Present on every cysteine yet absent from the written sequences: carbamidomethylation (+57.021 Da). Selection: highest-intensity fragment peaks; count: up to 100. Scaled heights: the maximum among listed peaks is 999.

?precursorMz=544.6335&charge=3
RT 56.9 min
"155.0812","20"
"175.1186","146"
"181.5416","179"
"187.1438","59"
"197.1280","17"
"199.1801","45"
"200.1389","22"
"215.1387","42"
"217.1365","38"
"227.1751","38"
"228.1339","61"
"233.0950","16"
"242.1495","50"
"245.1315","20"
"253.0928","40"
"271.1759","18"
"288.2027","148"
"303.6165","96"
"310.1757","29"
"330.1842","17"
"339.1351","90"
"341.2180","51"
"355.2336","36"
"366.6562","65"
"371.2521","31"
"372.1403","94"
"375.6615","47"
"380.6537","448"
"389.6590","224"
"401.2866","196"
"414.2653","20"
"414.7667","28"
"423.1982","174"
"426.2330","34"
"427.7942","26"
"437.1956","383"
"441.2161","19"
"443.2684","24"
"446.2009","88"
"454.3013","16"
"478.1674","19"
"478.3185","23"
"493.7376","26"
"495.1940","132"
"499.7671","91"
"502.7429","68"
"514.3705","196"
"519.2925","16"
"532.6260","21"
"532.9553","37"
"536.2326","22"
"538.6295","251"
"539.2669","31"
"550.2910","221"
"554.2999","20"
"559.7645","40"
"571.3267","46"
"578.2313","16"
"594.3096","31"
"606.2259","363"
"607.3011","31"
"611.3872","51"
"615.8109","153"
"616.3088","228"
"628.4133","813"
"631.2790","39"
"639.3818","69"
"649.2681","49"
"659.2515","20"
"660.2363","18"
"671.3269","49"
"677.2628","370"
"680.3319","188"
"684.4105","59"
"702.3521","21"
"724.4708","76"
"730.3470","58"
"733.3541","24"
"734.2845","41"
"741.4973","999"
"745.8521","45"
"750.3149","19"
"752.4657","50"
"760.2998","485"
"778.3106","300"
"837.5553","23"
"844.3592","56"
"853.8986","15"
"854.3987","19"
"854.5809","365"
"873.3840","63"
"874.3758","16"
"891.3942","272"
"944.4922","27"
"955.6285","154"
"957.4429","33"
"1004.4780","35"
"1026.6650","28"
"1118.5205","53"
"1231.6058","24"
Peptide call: HDAD[Dehydrated]GQATLLNLLLR (more likely than not)
Measured neutral mass: 1630.879 Da
Peak labels:
175.12: y1
288.20: y2
401.29: y3
514.37: y4
628.41: y5
741.50: y6
371.25: y6^2+
854.58: y7
427.79: y7^2+
955.63: y8
478.32: y8^2+
1026.67: y9
253.09: b2
478.17: b5
606.23: b6
303.62: b6^2+
677.26: b7
339.14: b7^2+
778.31: b8
389.66: b8^2+
891.39: b9
446.20: b9^2+
1004.48: b10
502.74: b10^2+
1118.52: b11
559.76: b11^2+
1231.61: b12
616.31: b12^2+
271.18: y2-17
611.39: y5-17
724.47: y6-17
837.56: y7-17
659.25: b7-18
660.24: b7-17
760.30: b8-18
380.65: b8-18^2+
873.38: b9-18
874.38: b9-17
437.20: b9-18^2+
493.74: b10-18^2+
607.30: b12-18^2+
578.23: a6
649.27: a7
750.31: a8
538.63: precursor-18^3+
187.14: TL-28 internal
197.13: TL-18 internal
199.18: LL-28 internal
200.14: LN-28 internal
215.14: TL internal
227.18: LL internal
228.13: LN internal
341.22: LLN internal
454.30: LLNL internal

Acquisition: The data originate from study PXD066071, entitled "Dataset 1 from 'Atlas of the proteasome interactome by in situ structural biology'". Organism of origin: Homo sapiens. In situ photo-crosslinking (SDA, UV) of HCT116 cells with a tagged proteasome subunit, followed by pull-down and crosslinking mass spectrometry to map proteasome interactions. These runs are size-exclusion fractions of enriched crosslinked peptides from the 26S proteasome, measured with a BoxCar method. Cells crosslinked with SDA and UV, streptavidin pull-down, TEV elution, digestion; peptides fractionated by size exclusion (Superdex 30) then SCX; Orbitrap Eclipse, BoxCar acquisition, optional FAIMS. Recorded for this sample: treatment: in situ SDA crosslinking with UV; fraction: SEC fraction 7. The digest was prepared with trypsin. The experiment used Orbitrap Eclipse as its mass spectrometer.